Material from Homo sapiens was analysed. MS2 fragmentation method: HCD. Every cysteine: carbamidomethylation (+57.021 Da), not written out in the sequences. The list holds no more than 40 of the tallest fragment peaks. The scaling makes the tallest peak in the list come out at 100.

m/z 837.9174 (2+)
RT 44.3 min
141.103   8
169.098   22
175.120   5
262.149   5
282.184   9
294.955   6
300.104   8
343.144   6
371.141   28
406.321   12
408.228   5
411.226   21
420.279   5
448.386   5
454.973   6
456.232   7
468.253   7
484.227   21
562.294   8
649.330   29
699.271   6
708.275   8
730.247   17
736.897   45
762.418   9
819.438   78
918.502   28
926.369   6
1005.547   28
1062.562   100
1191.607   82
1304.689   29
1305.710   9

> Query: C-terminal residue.
Arginine (R)

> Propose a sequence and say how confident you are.
[+42.0106]-CPALEGSVGLSNSVSR [0.99]

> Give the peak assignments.
int PA-CO (141.10), int PA (169.10), y1 (175.12), y2 (262.15), int PAL (282.18), b2 (300.10), a3 (343.14), b3 (371.14), int PALE (411.23), a4 (456.23), b4 (484.23), y5 (562.29), y6 (649.33), y15^2 (736.90), y7 (762.42), y8 (819.44), y9 (918.50), y10 (1005.55), y11 (1062.56), y12 (1191.61), y13 (1304.69)

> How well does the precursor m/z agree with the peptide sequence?
The theoretical m/z is 837.9094, which gives an error of +9.5 ppm.